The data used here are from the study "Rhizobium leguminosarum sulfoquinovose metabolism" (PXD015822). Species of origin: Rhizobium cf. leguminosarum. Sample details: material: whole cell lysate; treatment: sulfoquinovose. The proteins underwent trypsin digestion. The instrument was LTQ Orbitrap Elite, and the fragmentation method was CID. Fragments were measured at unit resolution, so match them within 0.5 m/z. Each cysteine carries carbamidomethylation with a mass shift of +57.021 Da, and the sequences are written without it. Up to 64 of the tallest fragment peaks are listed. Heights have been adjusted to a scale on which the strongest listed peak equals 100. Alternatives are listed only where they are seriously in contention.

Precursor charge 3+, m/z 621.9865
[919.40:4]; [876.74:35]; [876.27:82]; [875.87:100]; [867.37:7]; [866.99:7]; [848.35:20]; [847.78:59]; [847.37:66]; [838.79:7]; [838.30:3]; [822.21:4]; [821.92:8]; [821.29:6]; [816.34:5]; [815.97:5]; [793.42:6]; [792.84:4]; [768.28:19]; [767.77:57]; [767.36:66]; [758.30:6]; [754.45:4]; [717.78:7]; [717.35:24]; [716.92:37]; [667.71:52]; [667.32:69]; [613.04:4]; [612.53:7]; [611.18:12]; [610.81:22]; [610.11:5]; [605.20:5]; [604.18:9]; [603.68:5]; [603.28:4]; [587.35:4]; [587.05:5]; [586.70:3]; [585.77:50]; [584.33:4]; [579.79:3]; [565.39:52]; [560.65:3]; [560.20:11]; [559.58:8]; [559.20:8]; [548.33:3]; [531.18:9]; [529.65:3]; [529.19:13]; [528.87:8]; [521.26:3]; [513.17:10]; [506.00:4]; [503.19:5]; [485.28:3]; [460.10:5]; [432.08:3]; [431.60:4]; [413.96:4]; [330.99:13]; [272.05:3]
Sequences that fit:
1. IGCTVITTVGSDDKIER (prob. 99%)
PTMs: only the fixed ones; Chemical formula: C77H134N22O29S; Calculated monoisotopic mass: 1862.9408 Da; Precursor error: -1.7 ppm; Explained intensity: 42%; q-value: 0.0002; Neutral mass: 1862.938 Da; Order taken from the database: T8-V9, G10-R17
Annotation: 875.87 (y16++), 667.32 (y12++), 767.36 (y14++), 847.37 (y15++), 565.39 (y15+++), 716.92 (y13++), 610.81 (y11++), 330.99 (b3 or y5++), 560.20 (y10++), 513.17 (b5-H2O), 531.18 (b5), 919.40 (y8)